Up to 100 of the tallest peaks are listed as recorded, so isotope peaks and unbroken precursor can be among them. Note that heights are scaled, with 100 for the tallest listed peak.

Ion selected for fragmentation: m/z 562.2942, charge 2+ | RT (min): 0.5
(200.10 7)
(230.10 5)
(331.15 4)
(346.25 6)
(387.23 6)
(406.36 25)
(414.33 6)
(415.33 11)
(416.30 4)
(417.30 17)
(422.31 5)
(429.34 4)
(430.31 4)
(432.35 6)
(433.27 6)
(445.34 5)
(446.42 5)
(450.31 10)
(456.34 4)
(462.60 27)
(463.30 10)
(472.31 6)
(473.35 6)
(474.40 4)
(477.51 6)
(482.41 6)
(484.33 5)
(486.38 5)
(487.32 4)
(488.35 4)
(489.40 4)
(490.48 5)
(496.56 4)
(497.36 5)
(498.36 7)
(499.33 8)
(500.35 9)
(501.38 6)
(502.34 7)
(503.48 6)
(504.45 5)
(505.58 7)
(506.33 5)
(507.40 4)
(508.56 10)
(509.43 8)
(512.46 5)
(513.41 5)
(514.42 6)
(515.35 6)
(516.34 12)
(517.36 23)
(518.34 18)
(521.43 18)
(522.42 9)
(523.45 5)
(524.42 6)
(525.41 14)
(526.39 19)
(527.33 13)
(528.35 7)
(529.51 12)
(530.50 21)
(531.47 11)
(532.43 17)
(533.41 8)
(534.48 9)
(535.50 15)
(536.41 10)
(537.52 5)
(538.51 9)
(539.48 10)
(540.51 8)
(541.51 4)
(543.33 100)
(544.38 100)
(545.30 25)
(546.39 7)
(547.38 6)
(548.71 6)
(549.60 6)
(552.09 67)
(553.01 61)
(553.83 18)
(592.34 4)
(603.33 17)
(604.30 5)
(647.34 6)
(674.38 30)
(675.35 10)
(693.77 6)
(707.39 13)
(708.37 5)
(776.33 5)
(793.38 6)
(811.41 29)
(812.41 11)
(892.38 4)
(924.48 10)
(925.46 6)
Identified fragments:
- 417.30: y(3)
- 532.43: y(4)
- 603.33: y(5)
- 674.38: y(6)
- 811.41: y(7)
- 406.36: y(7)++
- 924.48: y(8)
- 200.10: b(2)
- 450.31: b(4)
- 521.43: b(5)
- 592.34: b(6)
- 707.39: b(7)
- 432.35: b(4)-H2O
- 422.31: a(4)
- 522.42: b(5) iso1
- 533.41: y(4) iso1
- 604.30: y(5) iso1
- 675.35: y(6) iso1
- 708.37: b(7) iso1
- 812.41: y(7) iso1
- 925.46: y(8) iso1
Rank 1: AQIHAADIER
Posterior probability: 99%
PTMs: none
Error: -3.8 ppm
Backbone bonds with an ion: 6 of 9
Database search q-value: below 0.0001
Observed mass: 1122.574 Da

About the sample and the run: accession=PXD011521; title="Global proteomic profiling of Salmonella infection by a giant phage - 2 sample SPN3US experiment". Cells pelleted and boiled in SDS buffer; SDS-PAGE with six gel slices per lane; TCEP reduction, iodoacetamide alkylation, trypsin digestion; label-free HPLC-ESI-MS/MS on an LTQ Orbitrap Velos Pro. Cleaved with trypsin. The instrument used was LTQ Orbitrap Velos. Fragments were measured at unit resolution, so match them within 0.5 m/z.